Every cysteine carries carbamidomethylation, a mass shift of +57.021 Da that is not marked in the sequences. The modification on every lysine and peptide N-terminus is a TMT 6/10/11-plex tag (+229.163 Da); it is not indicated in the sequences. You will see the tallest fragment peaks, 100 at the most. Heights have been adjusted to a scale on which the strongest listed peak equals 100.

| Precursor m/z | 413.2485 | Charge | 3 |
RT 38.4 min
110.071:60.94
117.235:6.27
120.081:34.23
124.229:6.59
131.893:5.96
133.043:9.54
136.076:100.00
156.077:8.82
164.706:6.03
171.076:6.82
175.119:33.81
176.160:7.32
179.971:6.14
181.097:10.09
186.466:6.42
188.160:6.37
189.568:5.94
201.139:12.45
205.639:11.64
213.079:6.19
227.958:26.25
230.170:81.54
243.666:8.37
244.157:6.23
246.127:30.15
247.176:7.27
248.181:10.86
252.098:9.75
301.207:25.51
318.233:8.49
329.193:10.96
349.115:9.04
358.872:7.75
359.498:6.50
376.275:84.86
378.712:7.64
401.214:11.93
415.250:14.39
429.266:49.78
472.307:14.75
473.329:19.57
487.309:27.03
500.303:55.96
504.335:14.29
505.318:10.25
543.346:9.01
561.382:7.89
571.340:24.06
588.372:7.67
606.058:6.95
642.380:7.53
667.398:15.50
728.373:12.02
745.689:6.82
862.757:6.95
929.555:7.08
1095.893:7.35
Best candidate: AQAAYQK
Certainty: high, 99%
Modifications: only the fixed ones
Chemical formula: C50[13C]8H94N12[15N]2O15
Calculated monoisotopic mass: 1236.7232 Da
Error: +0.4 ppm
Bonds covered: 6 of 6
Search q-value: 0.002
Protein's organism: Drosophila melanogaster
Precursor neutral mass: 1236.724 Da
Stretches of unproven order: none
Assignments:
136.076	imm Y
230.170	intact tag
244.157	y2-NH3++
301.207	b1
376.275	y1
429.266	b2
472.307	a3
487.309	y2-NH3
500.303	b3
504.335	y2
543.346	a4
571.340	b4
667.398	y3

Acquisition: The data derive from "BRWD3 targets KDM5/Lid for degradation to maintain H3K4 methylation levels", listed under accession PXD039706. Sample organism: Drosophila melanogaster. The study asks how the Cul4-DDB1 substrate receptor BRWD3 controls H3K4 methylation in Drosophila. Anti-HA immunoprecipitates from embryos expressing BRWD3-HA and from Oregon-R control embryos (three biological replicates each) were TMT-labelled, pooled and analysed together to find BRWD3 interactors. Proteins were cut into peptides with trypsin. Acquisition: HCD on Orbitrap Fusion.